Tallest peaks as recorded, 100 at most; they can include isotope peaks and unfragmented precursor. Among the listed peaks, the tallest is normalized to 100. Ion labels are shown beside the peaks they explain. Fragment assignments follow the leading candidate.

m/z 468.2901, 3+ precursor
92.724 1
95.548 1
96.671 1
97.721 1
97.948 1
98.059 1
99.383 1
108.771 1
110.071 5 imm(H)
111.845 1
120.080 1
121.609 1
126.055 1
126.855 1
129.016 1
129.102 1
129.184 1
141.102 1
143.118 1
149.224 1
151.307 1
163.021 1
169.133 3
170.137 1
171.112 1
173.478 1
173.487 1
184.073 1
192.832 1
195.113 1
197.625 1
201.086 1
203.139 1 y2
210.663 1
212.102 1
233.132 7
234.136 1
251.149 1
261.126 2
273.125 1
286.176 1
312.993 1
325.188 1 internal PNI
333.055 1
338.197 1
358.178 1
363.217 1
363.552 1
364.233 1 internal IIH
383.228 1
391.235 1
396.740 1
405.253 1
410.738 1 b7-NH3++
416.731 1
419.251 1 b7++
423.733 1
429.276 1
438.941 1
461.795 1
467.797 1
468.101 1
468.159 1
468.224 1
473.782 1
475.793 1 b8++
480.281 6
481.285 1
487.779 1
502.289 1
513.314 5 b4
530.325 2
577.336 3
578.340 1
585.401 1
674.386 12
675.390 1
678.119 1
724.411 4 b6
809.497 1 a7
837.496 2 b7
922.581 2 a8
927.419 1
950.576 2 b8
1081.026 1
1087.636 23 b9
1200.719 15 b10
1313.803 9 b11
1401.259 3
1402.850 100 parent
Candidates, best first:
1) RLKDPNIIHLLA (prob. 0.99)
Formula: C64H111N19O16; Calculated mass: 1401.8456 Da; Bond coverage: 7 of 11; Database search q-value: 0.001; From protein: Discoidin domain-containing receptor 2 (DDR2, Q16832); Position in protein: 631-642; Organism: Homo sapiens; Observed mass: 1401.848 Da; Residues whose order the peaks leave open: R1-D4, P5-N6

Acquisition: The biological source of the sample is Homo sapiens. Digestion protocol: none (no protease). Analysis was carried out on Orbitrap Fusion.